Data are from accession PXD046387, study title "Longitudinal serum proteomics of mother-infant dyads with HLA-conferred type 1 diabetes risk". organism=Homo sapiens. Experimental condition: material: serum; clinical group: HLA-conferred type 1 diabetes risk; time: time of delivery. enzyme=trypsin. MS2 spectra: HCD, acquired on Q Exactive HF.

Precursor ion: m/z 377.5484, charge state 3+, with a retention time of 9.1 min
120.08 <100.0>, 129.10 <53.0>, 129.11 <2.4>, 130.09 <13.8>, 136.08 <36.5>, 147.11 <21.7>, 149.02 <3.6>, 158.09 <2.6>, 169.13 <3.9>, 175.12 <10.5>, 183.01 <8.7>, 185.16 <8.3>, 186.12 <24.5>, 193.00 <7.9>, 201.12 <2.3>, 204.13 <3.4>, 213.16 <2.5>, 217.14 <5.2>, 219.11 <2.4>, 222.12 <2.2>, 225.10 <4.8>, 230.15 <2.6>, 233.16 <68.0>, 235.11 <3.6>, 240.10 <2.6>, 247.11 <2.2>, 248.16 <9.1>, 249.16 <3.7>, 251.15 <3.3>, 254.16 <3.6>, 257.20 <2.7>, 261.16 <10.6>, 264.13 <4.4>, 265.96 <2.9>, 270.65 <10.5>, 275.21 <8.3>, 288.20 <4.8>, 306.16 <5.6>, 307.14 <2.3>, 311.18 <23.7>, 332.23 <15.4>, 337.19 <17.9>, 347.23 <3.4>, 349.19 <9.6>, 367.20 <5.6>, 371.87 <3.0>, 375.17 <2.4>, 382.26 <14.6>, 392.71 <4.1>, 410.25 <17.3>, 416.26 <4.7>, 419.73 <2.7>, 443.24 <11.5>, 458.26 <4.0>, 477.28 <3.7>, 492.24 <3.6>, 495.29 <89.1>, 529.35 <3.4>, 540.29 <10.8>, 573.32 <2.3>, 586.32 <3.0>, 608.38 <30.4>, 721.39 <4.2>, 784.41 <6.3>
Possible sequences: {"RPGVYT[-18.0106]QVTK": 0.90}
Chemical formula: C51H83N15O14; Protein's organism: Homo sapiens; Precursor neutral mass: 1129.623 Da
Ion assignments: 129.10 -> y1-H2O, 129.11 -> a1, 130.09 -> y1-NH3, 136.08 -> immonium Y, 147.11 -> y1, 230.15 -> y2-H2O, 248.16 -> y2, 254.16 -> b2, 311.18 -> b3, 347.23 -> y3, 371.87 -> precursor-NH3^3+, 375.17 -> internal YT[-18.0106]Q, 382.26 -> a4, 392.71 -> b7^2+, 410.25 -> b4, 458.26 -> y4-NH3, 573.32 -> b5, 721.39 -> y6, 784.41 -> b7